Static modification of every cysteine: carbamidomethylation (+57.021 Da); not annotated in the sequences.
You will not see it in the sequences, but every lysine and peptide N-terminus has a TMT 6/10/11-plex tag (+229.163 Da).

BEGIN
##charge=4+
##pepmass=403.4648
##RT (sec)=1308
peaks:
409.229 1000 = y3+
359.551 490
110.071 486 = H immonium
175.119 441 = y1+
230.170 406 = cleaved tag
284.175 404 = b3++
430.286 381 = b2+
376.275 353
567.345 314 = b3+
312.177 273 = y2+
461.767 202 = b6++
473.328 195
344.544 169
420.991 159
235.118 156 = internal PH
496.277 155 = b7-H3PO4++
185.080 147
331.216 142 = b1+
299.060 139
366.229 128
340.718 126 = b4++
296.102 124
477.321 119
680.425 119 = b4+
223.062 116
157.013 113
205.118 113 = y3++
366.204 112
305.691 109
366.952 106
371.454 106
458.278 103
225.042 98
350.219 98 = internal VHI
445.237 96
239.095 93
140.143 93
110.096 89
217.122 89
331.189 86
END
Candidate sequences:
  TVHIQNS(ph)LPHR (prob. 0.99)
Mods: phosphorylation on S7
Molecular formula: C64[13C]4H113N21[15N]O21P
Backbone bonds with an ion: 8 of 10
Protein match: Transporter (slc6a22.2, A0AB32TWV6)
Residues: 606-616
Protein's organism: Danio rerio
Observed mass: 1609.830 Da
Order taken from the database: Q5-N6, S7-L8

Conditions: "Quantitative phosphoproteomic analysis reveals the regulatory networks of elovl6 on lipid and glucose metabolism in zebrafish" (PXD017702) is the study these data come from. The sample material stems from Danio rerio. Sample conditions: material: liver; extract: IMAC phosphopeptide enrichment; tmt mix: wild type and elovl6 knockout livers. Proteins were proteolysed with trypsin. Mass spectrometer: Q Exactive Plus. Fragmentation method: HCD.